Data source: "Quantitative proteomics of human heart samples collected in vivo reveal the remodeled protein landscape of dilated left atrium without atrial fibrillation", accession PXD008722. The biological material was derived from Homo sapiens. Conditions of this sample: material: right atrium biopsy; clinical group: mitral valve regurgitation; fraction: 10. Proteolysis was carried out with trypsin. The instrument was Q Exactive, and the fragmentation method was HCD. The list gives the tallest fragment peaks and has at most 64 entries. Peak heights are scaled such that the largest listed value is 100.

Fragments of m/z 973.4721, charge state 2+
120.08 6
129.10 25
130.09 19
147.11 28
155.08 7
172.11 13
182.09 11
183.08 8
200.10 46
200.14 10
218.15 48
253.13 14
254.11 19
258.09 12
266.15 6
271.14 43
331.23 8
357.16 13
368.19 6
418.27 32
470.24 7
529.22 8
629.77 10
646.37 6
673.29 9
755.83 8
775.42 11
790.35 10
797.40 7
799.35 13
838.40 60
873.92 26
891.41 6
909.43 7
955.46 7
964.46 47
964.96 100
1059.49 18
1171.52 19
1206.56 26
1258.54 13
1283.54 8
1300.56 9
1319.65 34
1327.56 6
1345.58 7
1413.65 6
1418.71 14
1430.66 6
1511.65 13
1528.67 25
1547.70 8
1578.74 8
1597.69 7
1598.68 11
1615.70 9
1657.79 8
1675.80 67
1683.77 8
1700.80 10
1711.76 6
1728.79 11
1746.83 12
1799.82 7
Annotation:
120.08: immonium F
129.10: y1-H2O
130.09: y1-NH3
147.11: y1
172.11: a2
182.09: b2-H2O
183.08: b2-NH3
200.10: b2
200.14: y2-H2O
218.15: y2
253.13: b3-H2O
254.11: b3-NH3
258.09: int. PC(cam)
271.14: b3
331.23: y3
357.16: int. PC(cam)V
368.19: b4
418.27: y4
470.24: int. PC(cam)VL
646.37: y6
775.42: y7
838.40: y14(2+)
873.92: y15(2+)
909.43: y16(2+)
964.46: precursor-H2O(2+)
964.96: precursor-NH3(2+)
1059.49: y9
1171.52: b10
1206.56: y10
1283.54: b11-NH3
1300.56: b11
1319.65: y11
1413.65: b12
1418.71: y12
1511.65: b13-NH3
1528.67: b13
1578.74: y13
1597.69: b14-H2O
1598.68: b14-NH3
1615.70: b14
1657.79: y14-H2O
1675.80: y14
1700.80: a15
1711.76: b15-NH3
1728.79: b15
1746.83: y15
1799.82: b16
Candidate: QAAPC(cam)VLFFDELDSIAK, carrying a sodium ion in place of a proton (+21.982 Da) at an undetermined site, very likely, 90%
From protein: Transitional endoplasmic reticulum ATPase (VCP, P55072) | Protein positions: 568-584 | Species: Homo sapiens